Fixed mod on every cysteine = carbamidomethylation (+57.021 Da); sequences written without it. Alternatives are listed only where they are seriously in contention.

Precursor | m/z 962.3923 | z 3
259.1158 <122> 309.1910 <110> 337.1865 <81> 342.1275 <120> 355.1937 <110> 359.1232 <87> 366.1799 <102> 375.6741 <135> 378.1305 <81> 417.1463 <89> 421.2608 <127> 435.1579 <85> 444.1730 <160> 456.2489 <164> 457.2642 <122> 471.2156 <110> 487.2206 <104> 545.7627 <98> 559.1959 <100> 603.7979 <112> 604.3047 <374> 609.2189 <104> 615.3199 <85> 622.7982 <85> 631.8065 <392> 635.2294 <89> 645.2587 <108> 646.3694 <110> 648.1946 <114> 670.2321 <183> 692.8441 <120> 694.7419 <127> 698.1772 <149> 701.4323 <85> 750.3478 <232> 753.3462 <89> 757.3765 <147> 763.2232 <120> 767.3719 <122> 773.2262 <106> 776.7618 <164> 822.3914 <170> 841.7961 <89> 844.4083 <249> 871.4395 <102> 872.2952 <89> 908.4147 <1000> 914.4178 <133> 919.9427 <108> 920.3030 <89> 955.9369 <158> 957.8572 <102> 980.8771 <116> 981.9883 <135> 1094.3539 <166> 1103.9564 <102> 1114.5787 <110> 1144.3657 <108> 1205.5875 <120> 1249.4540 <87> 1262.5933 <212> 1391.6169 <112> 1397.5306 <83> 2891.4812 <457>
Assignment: AEGAEGEDEDDFDDGAGPTVSAM[Oxidation]EGELR
Estimated probability: 60%
Not ruled out: something unlisted (40%)
Peak annotations: y6(2+) 375.6741; int. DDF 378.1305; int. SAM[Oxidation]E 435.1579; y4-H2O 456.2489; y10-H2O(2+) 545.7627; y12-H2O(2+) 622.7982; y12(2+) 631.8065; y6 750.3478; y15(2+) 753.3462; y8 908.4147; y11 1205.5875; y12 1262.5933

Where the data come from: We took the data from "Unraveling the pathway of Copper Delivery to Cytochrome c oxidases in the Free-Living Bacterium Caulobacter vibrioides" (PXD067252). The sample comes from Caulobacter vibrioides NA1000. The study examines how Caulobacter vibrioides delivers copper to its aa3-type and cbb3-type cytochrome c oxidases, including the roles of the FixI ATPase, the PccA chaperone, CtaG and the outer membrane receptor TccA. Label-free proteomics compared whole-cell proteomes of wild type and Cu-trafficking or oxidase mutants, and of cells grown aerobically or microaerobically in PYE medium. The sample: strain: NA1000; material: whole cells. The proteins were cleaved with trypsin. Recorded on timsTOF Pro.